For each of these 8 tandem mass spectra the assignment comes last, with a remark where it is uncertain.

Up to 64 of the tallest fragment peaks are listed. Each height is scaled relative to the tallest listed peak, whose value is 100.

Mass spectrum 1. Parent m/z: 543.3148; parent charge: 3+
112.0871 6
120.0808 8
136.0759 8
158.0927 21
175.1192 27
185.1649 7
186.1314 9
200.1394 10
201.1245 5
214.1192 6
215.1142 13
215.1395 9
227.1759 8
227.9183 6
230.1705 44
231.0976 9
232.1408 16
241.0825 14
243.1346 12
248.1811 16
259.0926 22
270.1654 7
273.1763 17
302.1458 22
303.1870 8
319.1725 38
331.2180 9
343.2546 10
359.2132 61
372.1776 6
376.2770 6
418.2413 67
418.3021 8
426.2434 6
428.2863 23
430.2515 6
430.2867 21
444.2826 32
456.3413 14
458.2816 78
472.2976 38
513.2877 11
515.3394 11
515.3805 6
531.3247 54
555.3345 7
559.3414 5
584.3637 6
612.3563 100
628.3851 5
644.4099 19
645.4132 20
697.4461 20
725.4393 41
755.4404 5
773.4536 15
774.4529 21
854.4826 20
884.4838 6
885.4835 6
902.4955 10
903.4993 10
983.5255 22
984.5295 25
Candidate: [TMT6plex]-EVPGIEELLVSGR via the M+1 peak (confidence 0.99)
Protein: Nck-associated protein 5-like (NCKAP5L, Q9HCH0) | Precursor neutral mass: 1626.923 Da (M+1 peak)
Assignments:
mz,ion
112.0871,imm. R-17
158.0927,y1-17
175.1192,y1
215.1142,y2-17
215.1395,IE-28 internal
227.1759,LL internal
230.1705,intact tag
231.0976,EE-28 internal
232.1408,y2
241.0825,EE-18 internal
243.1346,IE internal
259.0926,EE internal
302.1458,y3-17
319.1725,y3
331.2180,a1
359.2132,b1
372.1776,IEE internal
418.2413,y4
430.2867,a2
458.2816,b2
531.3247,y5
555.3345,b3
584.3637,a4
612.3563,b4
644.4099,y6
645.4132,y6 iso1
697.4461,a5
725.4393,b5
755.4404,y7-18
773.4536,y7
774.4529,y7 iso1
854.4826,b6
884.4838,y8-18
885.4835,y8-18 iso1
902.4955,y8
903.4993,y8 iso1
983.5255,b7
984.5295,b7 iso1

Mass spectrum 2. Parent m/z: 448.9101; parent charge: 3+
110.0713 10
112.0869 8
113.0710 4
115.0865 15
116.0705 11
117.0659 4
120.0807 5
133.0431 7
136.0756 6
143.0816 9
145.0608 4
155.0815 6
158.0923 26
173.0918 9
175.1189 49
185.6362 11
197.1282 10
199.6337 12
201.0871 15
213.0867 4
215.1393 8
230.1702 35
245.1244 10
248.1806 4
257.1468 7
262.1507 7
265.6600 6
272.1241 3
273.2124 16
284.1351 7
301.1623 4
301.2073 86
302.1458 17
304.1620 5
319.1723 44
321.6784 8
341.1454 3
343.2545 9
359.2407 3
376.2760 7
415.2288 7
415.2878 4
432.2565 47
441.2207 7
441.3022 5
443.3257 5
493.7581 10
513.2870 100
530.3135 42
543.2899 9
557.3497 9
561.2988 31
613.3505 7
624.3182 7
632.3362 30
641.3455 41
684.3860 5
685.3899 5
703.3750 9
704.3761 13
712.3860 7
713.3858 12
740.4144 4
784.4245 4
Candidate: [TMT6plex]-APDQAAEIGSR via the M+1 peak (confidence 0.99)
Protein: Mitochondrial import inner membrane translocase subunit TIM50 (TIMM50, Q3ZCQ8) | Precursor neutral mass: 1343.708 Da (M+1 peak)
Assignments:
mz,ion
112.0869,imm. R-17
115.0865,AA-28 internal
117.0659,GS-28 internal
143.0816,AA internal
145.0608,GS internal
158.0923,y1-17
173.0918,AE-28 internal
175.1189,y1
201.0871,AE internal
213.0867,PD internal
230.1702,intact tag
245.1244,y2-17
262.1507,y2
272.1241,AAE internal
273.2124,a1
301.1623,y3-18
301.2073,b1
302.1458,y3-17
319.1723,y3
341.1454,PDQ internal
415.2288,y4-17
432.2565,y4
513.2870,b3
543.2899,y5-18
561.2988,y5
613.3505,a4
624.3182,b4-17
632.3362,y6
641.3455,b4
684.3860,a5
685.3899,a5 iso1
703.3750,y7
704.3761,y7 iso1
712.3860,b5
713.3858,b5 iso1

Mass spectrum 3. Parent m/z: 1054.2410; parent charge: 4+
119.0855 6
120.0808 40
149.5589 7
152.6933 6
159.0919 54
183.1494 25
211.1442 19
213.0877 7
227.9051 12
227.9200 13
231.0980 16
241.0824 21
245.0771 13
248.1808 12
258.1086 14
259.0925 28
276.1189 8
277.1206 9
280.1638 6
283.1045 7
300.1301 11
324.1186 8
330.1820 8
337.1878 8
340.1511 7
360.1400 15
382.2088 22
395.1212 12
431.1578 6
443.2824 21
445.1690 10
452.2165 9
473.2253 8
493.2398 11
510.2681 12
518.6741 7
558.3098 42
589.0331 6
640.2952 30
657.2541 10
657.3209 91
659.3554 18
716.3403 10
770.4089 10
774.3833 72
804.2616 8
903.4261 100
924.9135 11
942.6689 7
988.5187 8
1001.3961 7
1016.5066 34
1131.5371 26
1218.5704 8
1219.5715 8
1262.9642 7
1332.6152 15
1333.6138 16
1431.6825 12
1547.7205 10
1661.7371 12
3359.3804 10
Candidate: [TMT6plex]-GGVDTDELDSNVDDWEEETIEFFVTEEIIPLGNQE via the M+1 peak (confidence 0.90)
Protein: Eukaryotic translation initiation factor 3 subunit B (EIF3B, P55884) | Precursor neutral mass: 4212.935 Da (M+1 peak)
Assignments:
mz,ion
120.0808,imm. F
159.0919,imm. W
183.1494,IP-28 internal
211.1442,IP internal
213.0877,ET-18 internal
231.0980,ET internal
245.0771,DE internal
258.1086,y2-18
259.0925,y2-17
276.1189,y2
277.1206,EF internal
300.1301,GNQ internal
360.1400,EET internal
382.2088,PLGN internal
431.1578,DWE internal
443.2824,b3
445.1690,WEE internal
473.2253,EETI internal
510.2681,PLGNQ internal
558.3098,b4
640.2952,y6-17
657.3209,y6
659.3554,b5
770.4089,y7
774.3833,b6
903.4261,b7
988.5187,a8
1016.5066,b8
1131.5371,b9
1218.5704,b10
1219.5715,b10 iso1
1332.6152,b11
1333.6138,b11 iso1
1431.6825,b12
1661.7371,b14

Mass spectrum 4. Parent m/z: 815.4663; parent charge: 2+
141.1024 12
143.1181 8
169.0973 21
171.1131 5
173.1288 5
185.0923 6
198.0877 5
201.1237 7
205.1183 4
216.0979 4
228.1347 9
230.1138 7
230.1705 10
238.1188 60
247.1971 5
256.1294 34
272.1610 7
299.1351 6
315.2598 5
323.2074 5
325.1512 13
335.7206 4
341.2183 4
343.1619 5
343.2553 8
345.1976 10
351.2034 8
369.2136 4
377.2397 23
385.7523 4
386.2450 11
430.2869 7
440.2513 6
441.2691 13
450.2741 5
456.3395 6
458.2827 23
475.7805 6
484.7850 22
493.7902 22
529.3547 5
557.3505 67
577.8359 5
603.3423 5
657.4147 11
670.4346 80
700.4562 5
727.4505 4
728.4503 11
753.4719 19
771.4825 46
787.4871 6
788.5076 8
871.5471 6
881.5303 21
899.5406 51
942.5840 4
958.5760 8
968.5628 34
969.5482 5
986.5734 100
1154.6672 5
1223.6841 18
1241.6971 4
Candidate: [TMT6plex]-DIVLTQSPASLAVS (confidence 0.99)
Precursor neutral mass: 1628.918 Da
Assignments:
mz,ion
141.1024,PA-28 internal
143.1181,AV-28 internal
169.0973,PA internal
171.1131,AV internal
173.1288,SL-28 internal
185.0923,SP internal
198.0877,QS-18 internal
201.1237,SL internal
205.1183,y2
216.0979,QS internal
230.1138,TQ internal
230.1705,intact tag
238.1188,SPA-18 internal
256.1294,SPA internal
272.1610,ASL internal
343.1619,SPAS internal
345.1976,b1
369.2136,PASL internal
430.2869,a2
440.2513,PASLA internal
458.2827,b2
529.3547,a3
557.3505,b3
670.4346,b4
753.4719,b5-18
771.4825,b5
871.5471,a6
881.5303,b6-18
899.5406,b6
958.5760,a7
968.5628,b7-18
969.5482,b7-17
986.5734,b7
1154.6672,b9
1223.6841,b10-18
1241.6971,b10

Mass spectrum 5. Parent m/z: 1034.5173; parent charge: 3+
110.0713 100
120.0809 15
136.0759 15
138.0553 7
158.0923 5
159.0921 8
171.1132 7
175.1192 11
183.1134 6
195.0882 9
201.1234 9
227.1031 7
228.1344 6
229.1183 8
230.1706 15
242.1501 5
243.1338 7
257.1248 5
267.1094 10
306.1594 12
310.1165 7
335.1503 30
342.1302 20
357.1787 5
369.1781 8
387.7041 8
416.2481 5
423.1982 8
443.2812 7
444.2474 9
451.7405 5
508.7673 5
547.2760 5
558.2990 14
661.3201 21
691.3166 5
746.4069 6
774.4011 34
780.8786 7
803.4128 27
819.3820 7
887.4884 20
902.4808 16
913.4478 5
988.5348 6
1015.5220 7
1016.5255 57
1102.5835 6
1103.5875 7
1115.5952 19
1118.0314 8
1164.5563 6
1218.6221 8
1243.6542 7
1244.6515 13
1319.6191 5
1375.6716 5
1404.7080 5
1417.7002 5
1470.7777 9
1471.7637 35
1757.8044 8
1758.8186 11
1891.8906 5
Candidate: [TMT6plex]-GMENLLEVQVPEDVEQQLQQLDC[Carbamidomethyl]R via the M+2 peak (confidence 0.99)
Protein: Protein HGH1 homolog (HGH1, Q9BTY7) | Precursor neutral mass: 3100.530 Da (M+2 peak)
Assignments:
mz,ion
158.0923,y1-17
175.1192,y1
230.1706,intact tag
335.1503,y2
342.1302,PED internal
357.1787,ENL internal
547.2760,b3
661.3201,b4
691.3166,y5
746.4069,a5
774.4011,b5
819.3820,y6
887.4884,b6
988.5348,a7
1016.5255,b7
1115.5952,b8
1243.6542,b9
1244.6515,b9 iso1
1757.8044,y14
1758.8186,y14 iso1

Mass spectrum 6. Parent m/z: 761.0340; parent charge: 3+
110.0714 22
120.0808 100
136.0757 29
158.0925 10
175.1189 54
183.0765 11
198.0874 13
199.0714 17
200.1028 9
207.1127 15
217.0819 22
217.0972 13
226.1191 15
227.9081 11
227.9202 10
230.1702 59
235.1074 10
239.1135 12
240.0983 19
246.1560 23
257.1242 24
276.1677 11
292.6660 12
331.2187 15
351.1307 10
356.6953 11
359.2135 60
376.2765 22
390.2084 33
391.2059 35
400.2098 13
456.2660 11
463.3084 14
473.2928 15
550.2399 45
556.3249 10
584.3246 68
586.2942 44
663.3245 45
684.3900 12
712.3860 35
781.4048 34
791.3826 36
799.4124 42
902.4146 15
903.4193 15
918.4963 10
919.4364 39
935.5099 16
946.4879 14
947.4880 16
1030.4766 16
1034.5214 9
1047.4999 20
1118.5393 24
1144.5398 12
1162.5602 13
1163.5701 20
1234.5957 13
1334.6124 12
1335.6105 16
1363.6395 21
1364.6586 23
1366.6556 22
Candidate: [TMT6plex]-EPQQSFSEAQQQLC[Carbamidomethyl]NTR via the M+1 peak (confidence 0.99)
Protein: Golgin subfamily B member 1 (GOLGB1, Q14789) | Precursor neutral mass: 2280.080 Da (M+1 peak)
Assignments:
mz,ion
120.0808,imm. F
158.0925,y1-17
175.1189,y1
199.0714,SE-18 internal
200.1028,AQ internal
207.1127,SF-28 internal
217.0819,SE internal
217.0972,SF-18 internal
226.1191,PQ internal
230.1702,intact tag
235.1074,SF internal
257.1242,QQ internal
276.1677,y2
331.2187,a1
359.2135,b1
390.2084,y3
456.2660,b2
550.2399,y4
556.3249,a3
584.3246,b3
663.3245,y5
684.3900,a4
712.3860,b4
781.4048,b5-18
791.3826,y6
799.4124,b5
902.4146,y7-17
903.4193,y7-17 iso1
919.4364,y7
946.4879,b6
947.4880,b6 iso1
1030.4766,y8-17
1047.4999,y8
1118.5393,y9
1144.5398,b8-18
1162.5602,b8
1163.5701,b8 iso1
1334.6124,y11
1335.6105,y11 iso1

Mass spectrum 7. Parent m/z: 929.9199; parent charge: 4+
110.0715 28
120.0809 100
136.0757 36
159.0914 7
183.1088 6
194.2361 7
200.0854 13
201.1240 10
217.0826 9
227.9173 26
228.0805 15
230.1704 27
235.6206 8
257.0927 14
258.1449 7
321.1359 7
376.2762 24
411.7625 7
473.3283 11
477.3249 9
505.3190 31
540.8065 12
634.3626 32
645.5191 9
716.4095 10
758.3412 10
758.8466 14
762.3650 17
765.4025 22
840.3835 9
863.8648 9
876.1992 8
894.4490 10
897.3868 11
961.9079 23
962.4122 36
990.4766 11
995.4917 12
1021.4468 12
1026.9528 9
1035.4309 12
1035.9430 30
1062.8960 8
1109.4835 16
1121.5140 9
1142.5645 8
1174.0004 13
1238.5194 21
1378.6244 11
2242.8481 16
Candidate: [TMT6plex]-C[Carbamidomethyl]AVSDVEMQEHYDEFFEEVFTEMEEK[TMT6plex] via the M+1 peak (confidence 0.99)
Protein: Splicing factor U2AF 35 kDa subunit (U2AF1, Q01081) | Precursor neutral mass: 3715.650 Da (M+1 peak)
Assignments:
mz,ion
110.0715,imm. H
120.0809,imm. F
136.0757,imm. Y
230.1704,intact tag
258.1449,AVS internal
376.2762,y1
505.3190,y2
634.3626,y3
758.3412,b11^2+
758.8466,b11^2+ iso1
762.3650,b5
765.4025,y4
894.4490,y5
897.3868,b13^2+
961.9079,b14^2+
962.4122,b14^2+ iso1
990.4766,b7
995.4917,y6
1109.4835,y25^3+
1121.5140,b8
1142.5645,y7
1378.6244,b10

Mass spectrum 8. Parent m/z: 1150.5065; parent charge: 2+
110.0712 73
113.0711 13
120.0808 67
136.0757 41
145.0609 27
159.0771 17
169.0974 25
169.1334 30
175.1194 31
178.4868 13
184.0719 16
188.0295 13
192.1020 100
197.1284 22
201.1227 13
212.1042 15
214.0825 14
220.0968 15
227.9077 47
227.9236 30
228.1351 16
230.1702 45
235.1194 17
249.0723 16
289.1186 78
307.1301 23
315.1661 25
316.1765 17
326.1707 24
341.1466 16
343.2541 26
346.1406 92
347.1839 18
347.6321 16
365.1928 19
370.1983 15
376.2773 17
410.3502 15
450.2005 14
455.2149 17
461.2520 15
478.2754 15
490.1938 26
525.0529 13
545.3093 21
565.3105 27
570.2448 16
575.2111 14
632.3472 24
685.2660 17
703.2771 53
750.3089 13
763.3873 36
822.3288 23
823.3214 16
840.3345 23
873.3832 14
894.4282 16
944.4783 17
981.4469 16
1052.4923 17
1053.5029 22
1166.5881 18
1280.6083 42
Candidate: [TMT6plex]-LSDSMMSALDLSGN[Deamidated]ADDGVGD (confidence 0.60)
Precursor neutral mass: 2298.998 Da
Assignments:
mz,ion
230.1702,intact tag
343.2541,b1
545.3093,b3
632.3472,b4
763.3873,b5
894.4282,b6
981.4469,b7
1052.4923,b8
1053.5029,b8 iso1
1280.6083,b10

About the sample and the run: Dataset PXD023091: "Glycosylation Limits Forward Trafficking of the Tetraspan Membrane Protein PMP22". Sample from Homo sapiens. The study asks how N-glycosylation and ER quality control factors limit plasma membrane trafficking of PMP22 and its Charcot-Marie-Tooth disease variants. Myc-tagged wild type, glycosylation-deficient N41Q and unstable L16P PMP22 were expressed in HEK293 cells and co-immunoprecipitated with anti-myc beads; interacting proteins were quantified by TMT 6-plex against mock (untagged) controls. Conditions of this sample: strain: HEK293; material: cell lysate; treatment: anti-myc co-immunoprecipitation (PMP22 bait); extract: anti-myc immunoprecipitate; method: TMT 6-plex, MudPIT LC-MS/MS. Protease for the digest: trypsin. Fragmentation by HCD.